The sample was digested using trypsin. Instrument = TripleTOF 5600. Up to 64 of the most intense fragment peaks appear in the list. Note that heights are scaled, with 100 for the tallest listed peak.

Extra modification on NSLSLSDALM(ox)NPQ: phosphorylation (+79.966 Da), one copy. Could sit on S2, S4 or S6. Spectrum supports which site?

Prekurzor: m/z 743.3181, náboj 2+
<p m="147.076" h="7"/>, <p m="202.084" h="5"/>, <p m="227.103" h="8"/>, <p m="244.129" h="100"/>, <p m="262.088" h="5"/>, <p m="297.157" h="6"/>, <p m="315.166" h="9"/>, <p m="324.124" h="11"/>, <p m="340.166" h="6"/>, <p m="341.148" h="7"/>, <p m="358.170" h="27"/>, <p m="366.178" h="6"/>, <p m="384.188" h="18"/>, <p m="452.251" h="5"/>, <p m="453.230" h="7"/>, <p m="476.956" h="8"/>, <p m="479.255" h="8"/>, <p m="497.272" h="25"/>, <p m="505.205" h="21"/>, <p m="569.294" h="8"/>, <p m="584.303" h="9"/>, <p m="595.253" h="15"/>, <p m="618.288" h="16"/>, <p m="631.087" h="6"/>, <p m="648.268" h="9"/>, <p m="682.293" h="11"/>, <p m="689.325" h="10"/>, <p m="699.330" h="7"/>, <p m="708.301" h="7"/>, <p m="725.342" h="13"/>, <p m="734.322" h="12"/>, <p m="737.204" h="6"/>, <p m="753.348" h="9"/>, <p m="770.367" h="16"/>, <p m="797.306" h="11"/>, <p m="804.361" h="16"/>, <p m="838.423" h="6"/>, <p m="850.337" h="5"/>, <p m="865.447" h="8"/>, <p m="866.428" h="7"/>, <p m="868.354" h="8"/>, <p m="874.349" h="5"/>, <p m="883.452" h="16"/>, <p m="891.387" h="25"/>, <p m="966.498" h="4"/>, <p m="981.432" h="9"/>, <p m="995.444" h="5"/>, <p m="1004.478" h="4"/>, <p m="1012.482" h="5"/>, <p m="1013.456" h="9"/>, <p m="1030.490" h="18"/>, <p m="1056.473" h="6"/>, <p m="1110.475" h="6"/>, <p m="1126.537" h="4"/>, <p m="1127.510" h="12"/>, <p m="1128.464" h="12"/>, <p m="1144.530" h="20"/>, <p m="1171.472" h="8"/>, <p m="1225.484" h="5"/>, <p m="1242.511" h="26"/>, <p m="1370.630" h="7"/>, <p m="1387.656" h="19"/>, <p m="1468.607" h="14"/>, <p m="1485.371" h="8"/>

Assigned site S4: NSLS(ph)LSDALM(ox)NPQ. b2 at 202.084, b3 at 315.166 and y10 at 1171.472 will fit S4 but will not fit S2. The fragment evidence, b5 at 595.253, y8 at 891.387 and y9 at 1004.478, agrees with S4 but not with S6.

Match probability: 98%
Fragment annotation:
* 147.08 = y1
* 244.13 = y2
* 358.17 = y3
* 505.21 = y4
* 618.29 = y5
* 689.33 = y6
* 804.36 = y7
* 891.39 = y8
* 1004.48 = y9
* 1171.47 = y10
* 202.08 = b2
* 315.17 = b3
* 595.25 = b5
* 682.29 = b6
* 797.31 = b7
* 868.35 = b8
* 981.43 = b9
* 1128.46 = b10
* 1242.51 = b11
* 227.10 = y2-NH3
* 341.15 = y3-NH3
* 874.35 = y8-NH3
* 297.16 = b3-H2O
* 384.19 = b4-H3PO4
* 497.27 = b5-H3PO4
* 584.30 = b6-H3PO4
* 699.33 = b7-H3PO4
* 770.37 = b8-H3PO4
* 850.34 = b8-H2O
* 883.45 = b9-H3PO4
* 1030.49 = b10-H3PO4
* 1110.48 = b10-H2O
* 1144.53 = b11-H3PO4
* 1225.48 = b11-NH3
* 734.32 = p-H2O^2
* 262.09 = int. M(ox)N